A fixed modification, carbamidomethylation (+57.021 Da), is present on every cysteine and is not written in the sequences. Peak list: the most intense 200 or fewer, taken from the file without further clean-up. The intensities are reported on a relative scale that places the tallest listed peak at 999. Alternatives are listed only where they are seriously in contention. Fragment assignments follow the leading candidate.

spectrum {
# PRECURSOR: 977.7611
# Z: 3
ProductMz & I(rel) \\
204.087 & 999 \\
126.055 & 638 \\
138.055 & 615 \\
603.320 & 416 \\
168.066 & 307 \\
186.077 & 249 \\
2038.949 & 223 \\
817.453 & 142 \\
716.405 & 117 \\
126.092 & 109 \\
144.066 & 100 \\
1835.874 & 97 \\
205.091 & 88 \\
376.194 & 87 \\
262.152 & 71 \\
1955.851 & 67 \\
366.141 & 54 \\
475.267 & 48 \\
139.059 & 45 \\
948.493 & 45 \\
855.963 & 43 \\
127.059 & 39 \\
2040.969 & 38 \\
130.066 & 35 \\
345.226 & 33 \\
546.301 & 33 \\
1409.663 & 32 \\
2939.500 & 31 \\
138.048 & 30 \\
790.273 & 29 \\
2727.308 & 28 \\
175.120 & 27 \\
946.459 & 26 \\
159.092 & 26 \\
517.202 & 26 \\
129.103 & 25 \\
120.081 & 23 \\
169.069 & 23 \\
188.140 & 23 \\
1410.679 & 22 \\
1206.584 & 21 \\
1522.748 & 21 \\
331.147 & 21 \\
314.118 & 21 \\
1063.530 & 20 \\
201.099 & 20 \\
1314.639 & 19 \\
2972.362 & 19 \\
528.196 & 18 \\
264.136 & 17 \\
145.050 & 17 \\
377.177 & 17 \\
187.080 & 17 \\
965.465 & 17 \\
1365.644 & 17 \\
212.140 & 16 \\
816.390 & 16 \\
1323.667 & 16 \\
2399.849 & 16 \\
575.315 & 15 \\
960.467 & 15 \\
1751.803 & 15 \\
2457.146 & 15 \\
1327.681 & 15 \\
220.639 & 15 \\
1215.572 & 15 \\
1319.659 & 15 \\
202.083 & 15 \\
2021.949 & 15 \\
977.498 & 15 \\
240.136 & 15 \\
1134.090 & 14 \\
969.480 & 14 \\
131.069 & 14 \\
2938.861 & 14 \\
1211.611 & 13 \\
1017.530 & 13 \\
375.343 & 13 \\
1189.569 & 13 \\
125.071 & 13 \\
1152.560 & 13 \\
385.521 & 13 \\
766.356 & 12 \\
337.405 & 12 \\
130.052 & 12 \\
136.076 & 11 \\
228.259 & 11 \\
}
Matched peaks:
* 175.12 = y1
* 262.15 = y2
* 376.19 = y3
* 475.27 = y4
* 546.30 = y5
* 603.32 = y6
* 716.41 = y7
* 817.45 = y8
* 948.49 = y9
* 1206.58 = y12
* 1319.66 = y13
* 517.20 = b4
* 1189.57 = y12-17
* 766.36 = y15-17^2
* 816.39 = y16-18^2
* 138.06 = HexNAc fragment oxonium
* 144.07 = HexNAc fragment oxonium
* 168.07 = HexNAc-2H2O oxonium
* 186.08 = HexNAc-H2O oxonium
* 204.09 = HexNAc oxonium
* 366.14 = HexHexNAc oxonium
* 528.20 = Hex2HexNAc oxonium
* 1835.87 = Y0
* 2038.95 = Y1
* 202.08 = internal SN
* 159.09 = imm(W)
* 139.06 = HexNAc fragment oxonium isotope
* 169.07 = HexNAc-2H2O oxonium isotope
* 187.08 = HexNAc-H2O oxonium isotope
* 205.09 = HexNAc oxonium isotope
Sequence: WTNDLGSN[+1095.3966]MTIGAVNSR
Est. probability: 90%
Molecular formula: C118H191N27O57S | Monoisotopic mass: 2930.2598 Da | Mass error: +0.6 ppm | Bonds covered: 11 of 16 | Source protein: Avidin (AVD, P02701) | Taxon: Gallus gallus | Precursor neutral mass: 2930.261 Da | Residues the ladder does not order: W1-D4, G6-N8

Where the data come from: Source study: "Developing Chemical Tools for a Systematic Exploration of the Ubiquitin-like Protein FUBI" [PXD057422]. The sample was taken from Homo sapiens. Sample details: strain: HEK293T; material: cell lysate pulldown; extract: neutravidin affinity pulldown. The enzyme used for digestion was trypsin. Instrument for these spectra: Orbitrap Exploris 480. Where isotope peaks gave a fragment's charge, it was converted to its singly charged m/z.